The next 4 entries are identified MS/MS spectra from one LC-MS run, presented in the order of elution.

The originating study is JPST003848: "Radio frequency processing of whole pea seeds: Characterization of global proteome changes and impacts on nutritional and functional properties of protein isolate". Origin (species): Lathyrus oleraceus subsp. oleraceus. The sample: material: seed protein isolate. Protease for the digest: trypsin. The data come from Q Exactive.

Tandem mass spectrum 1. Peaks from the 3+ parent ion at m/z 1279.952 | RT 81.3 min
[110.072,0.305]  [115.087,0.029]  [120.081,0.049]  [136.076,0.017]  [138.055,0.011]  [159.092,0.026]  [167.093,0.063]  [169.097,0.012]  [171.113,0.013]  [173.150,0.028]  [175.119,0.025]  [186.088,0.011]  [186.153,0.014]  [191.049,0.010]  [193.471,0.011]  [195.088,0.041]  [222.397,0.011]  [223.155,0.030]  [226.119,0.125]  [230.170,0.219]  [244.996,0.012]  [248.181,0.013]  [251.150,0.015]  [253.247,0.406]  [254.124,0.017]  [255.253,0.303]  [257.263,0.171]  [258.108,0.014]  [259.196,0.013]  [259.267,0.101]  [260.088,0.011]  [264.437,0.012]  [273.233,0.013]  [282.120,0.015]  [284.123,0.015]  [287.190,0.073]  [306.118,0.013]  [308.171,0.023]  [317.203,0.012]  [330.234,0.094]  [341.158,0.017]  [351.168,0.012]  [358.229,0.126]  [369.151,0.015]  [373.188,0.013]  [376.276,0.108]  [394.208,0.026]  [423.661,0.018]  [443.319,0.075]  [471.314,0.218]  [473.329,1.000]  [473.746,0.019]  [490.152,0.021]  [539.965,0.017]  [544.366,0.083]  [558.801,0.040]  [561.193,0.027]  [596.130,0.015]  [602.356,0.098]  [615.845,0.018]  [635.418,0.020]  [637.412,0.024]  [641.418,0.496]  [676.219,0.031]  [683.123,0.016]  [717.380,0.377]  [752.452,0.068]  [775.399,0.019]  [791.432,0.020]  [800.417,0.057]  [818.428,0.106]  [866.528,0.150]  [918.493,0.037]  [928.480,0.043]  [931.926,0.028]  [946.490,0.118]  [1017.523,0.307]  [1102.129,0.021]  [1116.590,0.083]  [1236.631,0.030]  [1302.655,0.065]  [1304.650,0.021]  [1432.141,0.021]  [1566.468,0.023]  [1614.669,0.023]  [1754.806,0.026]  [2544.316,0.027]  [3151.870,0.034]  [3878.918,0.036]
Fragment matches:
473.329 → y2
641.418 → y4
717.380 → b5
1017.523 → b8
110.072 → imm(H)
230.170 → tag ion
471.314 → b3
866.528 → y6
358.229 → b2
226.119 → internal PQ
946.490 → b7
376.276 → y1
818.428 → b6
602.356 → b4
330.234 → a2
1116.590 → b9
544.366 → y3
443.319 → a3
287.190 → b1
752.452 → y5-NH3
1302.655 → b11
167.093 → internal GH-CO
800.417 → b6-H2O
120.081 → imm(F)
928.480 → b7-H2O
195.088 → internal GH
918.493 → a7
223.155 → internal HI-CO
159.092 → imm(W)
394.208 → internal PQPA
308.171 → internal GHI
136.076 → imm(Y)
282.120 → internal SGH
251.150 → internal HI
369.151 → internal SSGH
258.108 → internal ADA
373.188 → internal FPQ
259.196 → a1
171.113 → internal AV
169.097 → internal PA
260.088 → internal SGD
Likeliest peptide: [+229.1629]-GAIMDTQAVADAC[+45.9877]SSGHIGGYSGDVWFPQPAPK[+229.1629]
Posterior probability: 0.90
Next best: none found

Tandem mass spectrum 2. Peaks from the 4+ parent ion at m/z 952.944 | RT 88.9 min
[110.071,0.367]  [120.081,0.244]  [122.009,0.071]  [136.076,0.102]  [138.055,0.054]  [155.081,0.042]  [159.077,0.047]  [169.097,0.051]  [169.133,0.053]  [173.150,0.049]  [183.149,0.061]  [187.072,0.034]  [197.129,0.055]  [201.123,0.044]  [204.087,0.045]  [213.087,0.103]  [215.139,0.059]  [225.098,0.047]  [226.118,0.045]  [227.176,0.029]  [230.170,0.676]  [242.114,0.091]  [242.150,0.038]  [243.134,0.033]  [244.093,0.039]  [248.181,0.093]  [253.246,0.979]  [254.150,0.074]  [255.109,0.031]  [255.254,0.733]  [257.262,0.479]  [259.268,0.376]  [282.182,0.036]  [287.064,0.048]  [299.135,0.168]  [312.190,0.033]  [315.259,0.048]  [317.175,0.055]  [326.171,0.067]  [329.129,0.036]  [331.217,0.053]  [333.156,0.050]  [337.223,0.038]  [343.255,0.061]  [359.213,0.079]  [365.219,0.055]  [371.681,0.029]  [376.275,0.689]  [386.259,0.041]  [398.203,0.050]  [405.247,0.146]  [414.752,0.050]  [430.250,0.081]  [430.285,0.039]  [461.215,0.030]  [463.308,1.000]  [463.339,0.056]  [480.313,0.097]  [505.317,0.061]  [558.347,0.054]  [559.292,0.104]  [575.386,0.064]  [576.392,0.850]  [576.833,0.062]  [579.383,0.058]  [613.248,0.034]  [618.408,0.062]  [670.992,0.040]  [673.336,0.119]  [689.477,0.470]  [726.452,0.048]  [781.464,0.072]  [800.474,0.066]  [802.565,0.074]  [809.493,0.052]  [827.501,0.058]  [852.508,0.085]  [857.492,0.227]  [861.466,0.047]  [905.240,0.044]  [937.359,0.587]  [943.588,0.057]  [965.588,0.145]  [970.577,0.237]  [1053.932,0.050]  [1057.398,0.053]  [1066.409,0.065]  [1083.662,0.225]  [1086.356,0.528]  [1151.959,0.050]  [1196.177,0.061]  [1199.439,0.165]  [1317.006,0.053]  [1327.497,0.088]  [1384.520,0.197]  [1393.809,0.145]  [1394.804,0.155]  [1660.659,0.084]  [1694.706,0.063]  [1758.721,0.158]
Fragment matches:
463.308 → y2
576.392 → y3
376.275 → y1
230.170 → tag ion
937.359 → b6
1086.356 → b7
689.477 → y4
110.071 → imm(H)
120.081 → imm(F)
1384.520 → b10
1199.439 → b8
1758.721 → b13
673.336 → b4
559.292 → b3
1327.497 → b9
430.250 → b2
359.213 → b1
802.565 → y5
1066.409 → b16(2+)
215.139 → internal TL
197.129 → internal TL-H2O
1057.398 → b16-H2O(2+)
331.217 → a1
333.156 → internal QGF
287.064 → internal C[+45.9877]H
159.077 → internal GT
225.098 → internal HS
201.123 → internal SL
244.093 → internal EN
242.150 → internal LQ
461.215 → internal QGFQ
227.176 → internal LL
Likeliest peptide: [+229.1629]-EAENC[+45.9877]DC[+45.9877]LQGFQVC[+45.9877]HSLGGGTGSGMGTLLISK[+229.1629]
Posterior probability: 0.90
Next best: none found

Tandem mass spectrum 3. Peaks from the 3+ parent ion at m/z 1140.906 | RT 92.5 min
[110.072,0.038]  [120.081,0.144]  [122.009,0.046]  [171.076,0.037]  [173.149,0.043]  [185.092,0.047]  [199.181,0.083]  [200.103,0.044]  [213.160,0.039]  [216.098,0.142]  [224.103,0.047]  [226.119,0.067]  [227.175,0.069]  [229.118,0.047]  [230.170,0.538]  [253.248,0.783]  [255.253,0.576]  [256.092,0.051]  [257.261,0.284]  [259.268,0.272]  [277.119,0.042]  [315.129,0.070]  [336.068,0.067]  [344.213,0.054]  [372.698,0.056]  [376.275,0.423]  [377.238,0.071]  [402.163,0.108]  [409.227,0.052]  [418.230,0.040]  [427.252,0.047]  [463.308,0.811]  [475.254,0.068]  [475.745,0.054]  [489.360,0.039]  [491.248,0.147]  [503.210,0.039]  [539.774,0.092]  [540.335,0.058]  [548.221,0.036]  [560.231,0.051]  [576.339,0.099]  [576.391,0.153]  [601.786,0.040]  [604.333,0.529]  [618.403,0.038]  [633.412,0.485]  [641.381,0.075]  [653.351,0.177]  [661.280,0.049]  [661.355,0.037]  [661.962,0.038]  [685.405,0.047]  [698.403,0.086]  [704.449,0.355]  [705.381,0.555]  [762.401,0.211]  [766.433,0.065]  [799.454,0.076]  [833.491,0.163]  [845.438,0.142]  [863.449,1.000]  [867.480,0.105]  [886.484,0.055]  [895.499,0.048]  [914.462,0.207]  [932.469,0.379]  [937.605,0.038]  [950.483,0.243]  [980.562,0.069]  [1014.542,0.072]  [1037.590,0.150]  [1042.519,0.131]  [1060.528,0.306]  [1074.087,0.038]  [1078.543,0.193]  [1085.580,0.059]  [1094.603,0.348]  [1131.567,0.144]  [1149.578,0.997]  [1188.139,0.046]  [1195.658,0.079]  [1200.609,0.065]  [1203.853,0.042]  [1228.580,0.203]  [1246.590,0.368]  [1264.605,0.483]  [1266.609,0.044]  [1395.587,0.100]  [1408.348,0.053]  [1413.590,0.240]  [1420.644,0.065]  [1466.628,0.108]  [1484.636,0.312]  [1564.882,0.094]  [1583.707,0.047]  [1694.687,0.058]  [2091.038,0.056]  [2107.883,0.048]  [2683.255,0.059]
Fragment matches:
863.449 → b6
1149.578 → b9
463.308 → y2
705.381 → b4
230.170 → tag ion
604.333 → b3
633.412 → y4
1264.605 → b10
376.275 → y1
932.469 → b7-H2O
1246.590 → b10-H2O
704.449 → y5
1094.603 → y9
1484.636 → b12
1060.528 → b8-H2O
950.483 → b7
1413.590 → b11
762.401 → b5
1078.543 → b8
833.491 → y6
576.391 → y3
1037.590 → y8
491.248 → b2
120.081 → imm(F)
1131.567 → b9-H2O
216.098 → internal SQ
845.438 → b6-H2O
402.163 → internal SQAD
1466.628 → b12-H2O
1395.587 → b11-H2O
576.339 → a3
698.403 → b5-CH4SO
199.181 → internal LI-CO
1195.658 → y10
799.454 → b6-CH4SO
641.381 → b4-CH4SO
1014.542 → b8-CH4SO
315.129 → internal QAD
980.562 → y7
227.175 → internal LI
336.068 → internal ADC[+45.9877]
1420.644 → b12-CH4SO
1200.609 → b10-CH4SO
1085.580 → b9-CH4SO
540.335 → b3-CH4SO
886.484 → b7-CH4SO
344.213 → b1
1583.707 → b13
229.118 → internal ID
427.252 → b2-CH4SO
200.103 → internal QA
277.119 → internal FE
213.160 → internal VL
Likeliest peptide: [+229.1629]-NM[+15.9949]ITGTSQADC[+45.9877]AVLIIDSTTGGFEAGISK[+229.1629]
Posterior probability: 0.90
Next best: none found

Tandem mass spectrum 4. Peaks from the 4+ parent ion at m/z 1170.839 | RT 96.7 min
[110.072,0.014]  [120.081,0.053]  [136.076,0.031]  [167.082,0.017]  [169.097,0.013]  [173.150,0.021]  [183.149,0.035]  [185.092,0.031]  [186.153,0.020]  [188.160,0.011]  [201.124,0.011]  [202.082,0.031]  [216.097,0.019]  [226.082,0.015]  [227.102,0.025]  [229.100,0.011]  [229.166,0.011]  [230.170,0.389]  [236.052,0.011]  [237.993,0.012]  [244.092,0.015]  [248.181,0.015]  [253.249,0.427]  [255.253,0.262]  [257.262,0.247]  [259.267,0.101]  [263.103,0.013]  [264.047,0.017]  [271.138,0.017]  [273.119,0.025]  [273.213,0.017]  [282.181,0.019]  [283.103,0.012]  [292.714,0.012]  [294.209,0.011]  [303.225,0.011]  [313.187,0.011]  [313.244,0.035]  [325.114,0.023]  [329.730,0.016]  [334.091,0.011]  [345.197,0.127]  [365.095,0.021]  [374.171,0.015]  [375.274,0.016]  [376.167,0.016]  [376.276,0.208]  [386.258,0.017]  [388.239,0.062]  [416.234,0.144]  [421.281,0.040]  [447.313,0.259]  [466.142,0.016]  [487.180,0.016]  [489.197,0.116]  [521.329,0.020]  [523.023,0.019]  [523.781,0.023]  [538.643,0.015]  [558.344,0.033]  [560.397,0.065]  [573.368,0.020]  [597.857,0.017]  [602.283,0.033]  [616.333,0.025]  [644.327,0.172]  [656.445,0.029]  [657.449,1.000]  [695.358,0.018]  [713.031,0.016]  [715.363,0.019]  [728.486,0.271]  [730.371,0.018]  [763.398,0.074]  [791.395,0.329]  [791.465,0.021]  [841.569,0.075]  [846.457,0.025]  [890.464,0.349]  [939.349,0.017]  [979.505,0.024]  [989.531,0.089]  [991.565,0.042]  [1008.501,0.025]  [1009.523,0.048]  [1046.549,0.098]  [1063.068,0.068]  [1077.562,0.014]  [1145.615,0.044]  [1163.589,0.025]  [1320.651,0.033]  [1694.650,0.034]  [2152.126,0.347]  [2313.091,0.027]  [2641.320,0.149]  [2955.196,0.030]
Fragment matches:
657.449 → y4
230.170 → tag ion
890.464 → b6
2152.126 → b15
791.395 → b5
728.486 → y5
447.313 → y2
376.276 → y1
644.327 → b4
416.234 → b2
345.197 → b1
489.197 → internal PEFD
1046.549 → b8
989.531 → b7
841.569 → y6
763.398 → a5
560.397 → y3
388.239 → a2
120.081 → imm(F)
1145.615 → b9
1320.651 → b19(2+)
602.283 → internal PEFDI
202.082 → internal SN
136.076 → imm(Y)
616.333 → a4
273.119 → internal SNA
227.102 → internal PE
365.095 → internal TNC[+45.9877]
521.329 → internal YK[+229.1629]
282.181 → internal LAP
216.097 → internal TN
715.363 → internal PEFDII
271.138 → internal GVN
264.047 → internal NC[+45.9877]
466.142 → internal C[+45.9877]TTN
376.167 → internal PMF
487.180 → internal NENE
244.092 → internal NE
226.082 → internal NE-H2O
374.171 → internal PEF
169.097 → internal AP
263.103 → internal FD
201.124 → internal IS
229.100 → internal PM
236.052 → internal NC[+45.9877]-CO
Likeliest peptide: [+229.1629]-DAPMFVVGVNENEYK[+229.1629]PEFDIISNASC[+45.9877]TTNC[+45.9877]LAPLAK[+229.1629]
Posterior probability: 0.90
Next best: none found